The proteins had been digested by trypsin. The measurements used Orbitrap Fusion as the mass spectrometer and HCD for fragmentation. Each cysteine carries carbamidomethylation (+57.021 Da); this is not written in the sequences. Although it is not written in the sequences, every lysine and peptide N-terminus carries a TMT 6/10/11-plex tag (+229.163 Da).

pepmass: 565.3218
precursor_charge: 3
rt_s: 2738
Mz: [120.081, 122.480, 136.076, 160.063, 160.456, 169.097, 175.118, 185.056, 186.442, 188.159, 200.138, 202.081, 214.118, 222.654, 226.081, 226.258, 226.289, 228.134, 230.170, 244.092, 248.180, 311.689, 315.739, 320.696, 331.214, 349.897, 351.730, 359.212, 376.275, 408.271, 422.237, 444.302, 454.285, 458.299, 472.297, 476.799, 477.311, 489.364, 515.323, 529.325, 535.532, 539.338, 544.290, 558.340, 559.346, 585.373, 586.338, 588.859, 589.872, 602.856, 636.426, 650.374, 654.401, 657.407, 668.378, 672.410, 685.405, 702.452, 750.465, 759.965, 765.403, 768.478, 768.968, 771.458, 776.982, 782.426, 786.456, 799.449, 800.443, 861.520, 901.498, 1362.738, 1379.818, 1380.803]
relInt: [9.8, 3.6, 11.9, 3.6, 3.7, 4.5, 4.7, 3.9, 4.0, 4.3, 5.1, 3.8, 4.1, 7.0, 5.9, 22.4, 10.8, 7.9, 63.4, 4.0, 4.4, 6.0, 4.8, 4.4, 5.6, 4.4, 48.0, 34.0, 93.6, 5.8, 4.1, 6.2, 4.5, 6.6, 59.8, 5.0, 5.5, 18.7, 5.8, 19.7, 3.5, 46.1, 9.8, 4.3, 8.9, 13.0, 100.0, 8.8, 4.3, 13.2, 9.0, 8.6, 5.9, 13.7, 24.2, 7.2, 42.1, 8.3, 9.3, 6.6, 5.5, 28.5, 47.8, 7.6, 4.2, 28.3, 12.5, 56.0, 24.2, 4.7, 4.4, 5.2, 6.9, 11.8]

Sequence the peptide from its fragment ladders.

Charge 3+ and m/z 565.3218 put the neutral mass of the precursor at 1692.944 Da.

The y ladder begins at 19.018 (water plus a proton) and is read from the C-terminus:
y1 376.275: +357.257 = K(+229.16)
y2 539.338: +163.063 = Y
y3 668.378: +129.040 = E
y4 782.426: +114.048 = N
Step from the last y ion to MH+: 911.52 = a gap, not read here

Reading from the N-terminal end, the b series starts at a proton (1.007):
b1 359.212: +358.205 = E with the terminal +229.16
b2 472.297: +113.085 = L/I
b3 586.338: +114.041 = N
b4 685.405: +99.067 = V
b5 799.449: +114.044 = N

Between the cleavages of b 799.449 and y 782.426, by the precursor mass: 113.08 = L/I

The match is EINVNINEYK (calculated mass 1692.945 Da). Note that the steps do not separate L from I.

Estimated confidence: 99%
Peak identities: 586.338 b(3), 376.275 y(1), 230.170 tag ion, 472.297 b(2), 799.449 b(5), 539.338 y(2), 685.405 b(4), 359.212 b(1), 782.426 y(4), 668.378 y(3), 657.407 a(4), 136.076 immonium Y, 650.374 y(3)-H2O, 228.134 int(IN), 771.458 a(5), 444.302 a(2), 226.081 int(NE-H2O), 331.214 a(1), 765.403 y(4)-NH3, 200.138 int(IN-CO), 454.285 b(2)-H2O, 558.340 a(3), 214.118 int(NV), 244.092 int(NE)